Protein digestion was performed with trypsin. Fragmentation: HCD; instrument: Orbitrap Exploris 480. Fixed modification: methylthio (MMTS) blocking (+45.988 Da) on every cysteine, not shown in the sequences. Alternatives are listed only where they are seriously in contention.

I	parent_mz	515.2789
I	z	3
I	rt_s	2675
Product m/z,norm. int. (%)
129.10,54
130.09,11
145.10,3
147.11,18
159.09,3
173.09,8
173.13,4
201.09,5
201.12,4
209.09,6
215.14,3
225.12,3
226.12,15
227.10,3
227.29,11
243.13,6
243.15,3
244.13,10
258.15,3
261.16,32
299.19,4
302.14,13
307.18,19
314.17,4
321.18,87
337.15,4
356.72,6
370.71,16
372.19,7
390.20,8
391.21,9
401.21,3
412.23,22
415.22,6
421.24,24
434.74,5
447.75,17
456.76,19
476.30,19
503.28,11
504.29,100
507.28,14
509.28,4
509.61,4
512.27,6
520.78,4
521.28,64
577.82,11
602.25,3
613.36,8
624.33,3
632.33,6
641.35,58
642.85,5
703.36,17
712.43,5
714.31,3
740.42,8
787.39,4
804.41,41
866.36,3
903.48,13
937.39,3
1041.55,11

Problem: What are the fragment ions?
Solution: 147.11 = y1 +K; 261.16 = y2 +N; 390.20 = y3 +E; 503.28 = y4 +L; 632.33 = y5 +E; 703.36 = y6 +A; 804.41 = y7 +T; 903.48 = y8 +V; 520.78 = y9^2+ +H; 391.21 = b3 +RAY; 504.29 = b4 +L; 641.35 = b5 +H; 321.18 = b5^2+; 740.42 = b6 +V; 370.71 = b6^2+; 421.24 = b7^2+ +T; 456.76 = b8^2+ +A; 1041.55 = b9 +E; 521.28 = b9^2+; 577.82 = b10^2+ +L; 129.10 = y1-H2O; 130.09 = y1-NH3; 243.15 = y2-H2O; 244.13 = y2-NH3; 372.19 = y3-H2O; 787.39 = y7-NH3; 624.33 = b5-NH3; 412.23 = b7-H2O^2+; 447.75 = b8-H2O^2+; 512.27 = b9-H2O^2+; 476.30 = a4; 613.36 = a5; 712.43 = a6; 509.28 = precursor-H2O^3+; 509.61 = precursor-NH3^3+; 145.10 = internal-TA-CO; 173.09 = internal-TA; 173.13 = internal-VT-CO; 201.09 = internal-AE; 201.12 = internal-VT; 215.14 = internal-EL-CO; 225.12 = internal-EL-H2O; 243.13 = internal-EL; 302.14 = internal-TAE; 314.17 = internal-AEL; 401.21 = internal-VTAE; 415.22 = internal-TAEL

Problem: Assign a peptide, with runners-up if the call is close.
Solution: RAYLHVTAELENK
Chance of being right: 99%

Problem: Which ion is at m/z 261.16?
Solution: m/z 261.16 is labelled y2, which refers to the last 2 residues (NK), charge 1+.

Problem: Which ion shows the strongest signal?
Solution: The peak at m/z 504.29 is the ion b4, which here means the first 4 residues (RAYL), charge 1+.

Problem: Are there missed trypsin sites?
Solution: 1 in total, after R1.